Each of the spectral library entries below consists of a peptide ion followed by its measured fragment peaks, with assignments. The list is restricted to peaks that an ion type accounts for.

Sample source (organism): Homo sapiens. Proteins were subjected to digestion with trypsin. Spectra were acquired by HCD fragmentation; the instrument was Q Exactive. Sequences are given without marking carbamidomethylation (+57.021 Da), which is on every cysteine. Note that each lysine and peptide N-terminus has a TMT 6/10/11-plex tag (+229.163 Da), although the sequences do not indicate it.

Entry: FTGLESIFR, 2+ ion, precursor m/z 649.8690
120.081 33 imm. F
158.092 14 y1-NH3
171.113 3 internal GL
173.128 3 internal SI-CO
175.119 55 y1
201.123 4 internal SI
230.170 100 whole tag
272.160 3 internal TGL
305.161 40 y2-NH3
322.187 10 y2
349.244 17 a1
377.238 23 b1
418.245 3 y3-NH3
435.269 4 y3
450.288 4 a2
478.287 11 b2
522.304 37 y4
535.308 36 b3
634.320 3 y5-NH3
640.865 4 prec-H2O++
749.438 4 a5
777.435 46 b5
821.451 13 y7
836.472 11 a6
846.456 23 b6-H2O
864.467 60 b6
922.499 34 y8
949.554 10 a7
959.539 5 b7-H2O
977.548 5 b7
Probability correct: 99%